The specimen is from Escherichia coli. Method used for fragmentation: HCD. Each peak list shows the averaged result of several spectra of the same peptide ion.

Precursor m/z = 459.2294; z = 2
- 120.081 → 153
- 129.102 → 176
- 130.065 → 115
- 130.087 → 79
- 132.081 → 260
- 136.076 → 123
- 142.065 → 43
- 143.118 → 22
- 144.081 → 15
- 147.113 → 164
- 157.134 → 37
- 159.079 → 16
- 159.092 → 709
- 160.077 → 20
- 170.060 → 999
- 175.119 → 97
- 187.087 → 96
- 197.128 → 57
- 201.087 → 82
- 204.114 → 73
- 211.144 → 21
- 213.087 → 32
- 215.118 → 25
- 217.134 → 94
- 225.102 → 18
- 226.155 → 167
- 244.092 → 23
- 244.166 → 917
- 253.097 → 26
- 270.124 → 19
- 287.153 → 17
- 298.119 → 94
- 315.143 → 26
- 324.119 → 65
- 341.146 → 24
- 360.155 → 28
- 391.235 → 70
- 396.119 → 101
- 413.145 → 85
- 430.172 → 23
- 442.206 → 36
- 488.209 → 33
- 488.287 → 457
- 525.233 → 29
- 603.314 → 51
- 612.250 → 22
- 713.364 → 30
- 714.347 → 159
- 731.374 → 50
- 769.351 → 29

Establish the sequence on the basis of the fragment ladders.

The precursor ion at m/z 459.2294 carries charge 2+, so its neutral mass is 916.444 Da.

Start at 19.018 (water plus a proton) and follow the y series from the C-terminus:
y1 147.113: +128.095 = K
y2 244.166: +97.053 = P
y3 391.235: +147.069 = F
y4 488.287: +97.052 = P
y5 603.314: +115.027 = D
y6 731.374: +128.060 = Q
Going from the last y ion to the whole peptide (MH+): 186.08 = W

b ladder, starting at 1.007 for a proton, read from the N-terminus:
b2 315.143: +314.136 = a mass that would fit Q + W
b3 430.172: +115.029 = D

This spectrum was matched to WQDPFPK, which has a computed mass of 916.444 Da.

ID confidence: secure, 99%
What each peak is: [(120.081, "immonium F"), (129.102, "y1-H2O"), (130.087, "y1-NH3"), (147.113, "y1"), (159.092, "immonium W"), (213.087, "DP internal"), (226.155, "y2-H2O"), (244.092, "QD internal"), (244.166, "y2"), (287.153, "a2"), (298.119, "b2-NH3"), (315.143, "b2"), (341.146, "QDP internal"), (360.155, "DPF internal"), (391.235, "y3"), (413.145, "b3-NH3"), (430.172, "b3"), (488.209, "QDPF internal"), (488.287, "y4"), (603.314, "y5"), (713.364, "y6-H2O"), (714.347, "y6-NH3"), (731.374, "y6")]